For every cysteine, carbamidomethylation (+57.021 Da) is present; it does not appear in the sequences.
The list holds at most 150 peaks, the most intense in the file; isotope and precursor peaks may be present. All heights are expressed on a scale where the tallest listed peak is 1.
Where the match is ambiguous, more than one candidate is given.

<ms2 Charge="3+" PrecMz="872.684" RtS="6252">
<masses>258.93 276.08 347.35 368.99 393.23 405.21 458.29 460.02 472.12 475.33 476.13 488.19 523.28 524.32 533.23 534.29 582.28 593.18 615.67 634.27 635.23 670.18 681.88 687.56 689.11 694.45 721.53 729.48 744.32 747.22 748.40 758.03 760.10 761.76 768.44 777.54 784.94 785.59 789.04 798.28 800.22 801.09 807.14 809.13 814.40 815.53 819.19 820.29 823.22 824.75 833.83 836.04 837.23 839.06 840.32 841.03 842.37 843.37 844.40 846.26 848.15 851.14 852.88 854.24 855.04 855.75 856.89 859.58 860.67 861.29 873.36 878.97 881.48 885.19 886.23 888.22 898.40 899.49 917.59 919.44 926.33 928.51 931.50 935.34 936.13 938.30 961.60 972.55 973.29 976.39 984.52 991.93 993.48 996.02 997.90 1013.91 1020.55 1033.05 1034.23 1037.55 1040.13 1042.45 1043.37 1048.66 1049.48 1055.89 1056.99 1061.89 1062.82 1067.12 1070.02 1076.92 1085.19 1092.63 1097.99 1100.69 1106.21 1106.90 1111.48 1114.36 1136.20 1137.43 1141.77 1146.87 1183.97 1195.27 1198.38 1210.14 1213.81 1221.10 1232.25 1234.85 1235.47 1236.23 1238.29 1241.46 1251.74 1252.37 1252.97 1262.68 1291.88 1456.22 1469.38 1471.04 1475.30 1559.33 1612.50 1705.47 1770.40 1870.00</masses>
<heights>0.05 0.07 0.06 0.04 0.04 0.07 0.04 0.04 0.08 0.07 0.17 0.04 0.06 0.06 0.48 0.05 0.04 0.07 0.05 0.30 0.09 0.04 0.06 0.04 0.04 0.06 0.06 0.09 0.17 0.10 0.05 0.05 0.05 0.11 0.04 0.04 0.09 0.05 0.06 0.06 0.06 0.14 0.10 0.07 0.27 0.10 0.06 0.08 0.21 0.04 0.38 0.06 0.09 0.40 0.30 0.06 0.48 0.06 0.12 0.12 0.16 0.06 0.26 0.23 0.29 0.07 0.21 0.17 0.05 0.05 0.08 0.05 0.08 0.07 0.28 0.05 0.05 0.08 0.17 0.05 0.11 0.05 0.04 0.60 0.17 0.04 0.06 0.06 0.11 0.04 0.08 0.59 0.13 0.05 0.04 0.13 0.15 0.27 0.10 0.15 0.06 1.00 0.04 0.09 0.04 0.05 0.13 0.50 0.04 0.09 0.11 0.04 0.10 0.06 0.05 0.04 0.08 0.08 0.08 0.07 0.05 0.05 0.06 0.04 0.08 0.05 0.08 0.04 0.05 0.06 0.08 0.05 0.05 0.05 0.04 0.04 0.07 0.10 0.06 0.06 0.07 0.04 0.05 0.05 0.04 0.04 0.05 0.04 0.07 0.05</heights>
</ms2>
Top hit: YVEDT[Phospho]DGSS[Phospho]PEDLMAVLTGAEEK
Probability: 30%
Also possible: YVEDTDGS[Phospho]S[Phospho]PEDLMAVLTGAEEK (20%); Y[Phospho]VEDTDGSS[Phospho]PEDLMAVLTGAEEK (10%); YVEDT[Phospho]DGS[Phospho]SPEDLMAVLTGAEEK (10%); something else (30%)
Neutral mass: 2615.030 Da
Identified fragments (best match): b18^2+ = 1042.45; b16^2+ = 935.34; b17^2+ = 991.93; b19-H2O^2+ = 1061.89; b7-H2O = 842.37; y5 = 533.23; precursor-H3PO4^3+ = 840.32; y6 = 634.27; b16-H3PO4^2+ or b15^2+ = 886.23; y4 = 476.13; y9 = 917.59; b18-H3PO4^2+ = 993.48; y8 = 846.26; b16-H2O^2+ = 926.33; y7 = 747.22; y10 = 1048.66; b13^2+ = 784.94; y6 M+1 = 635.23; y7-H2O = 729.48; b15-H3PO4^2+ = 837.23; y9-H2O = 899.49; b20^2+ = 1106.21; y2 = 276.08; b9 = 1114.36; y3 = 405.21; b7-H2O M+1 = 843.37; y5 M+1 = 534.29; y7 M+1 = 748.40; y16^2+ = 878.97; y10 M+1 = 1049.48; b5-H2O = 670.18

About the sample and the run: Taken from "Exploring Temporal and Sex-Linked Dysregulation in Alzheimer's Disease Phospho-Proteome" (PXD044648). Source species: Mus musculus. Global hippocampal phosphoproteome profiling of the 5XFAD familial Alzheimer's disease mouse model versus wild-type mice across three ages (three, six and nine months) with equal numbers of males and females. These runs belong to the nine-month time point. Experimental condition: material: hippocampus; time: 9 months of age; extract: TiO2-enriched phosphopeptides. The protease used was trypsin. Data were collected with CID fragmentation on LTQ Orbitrap Elite. Fragments were measured at unit resolution, so match them within 0.5 m/z.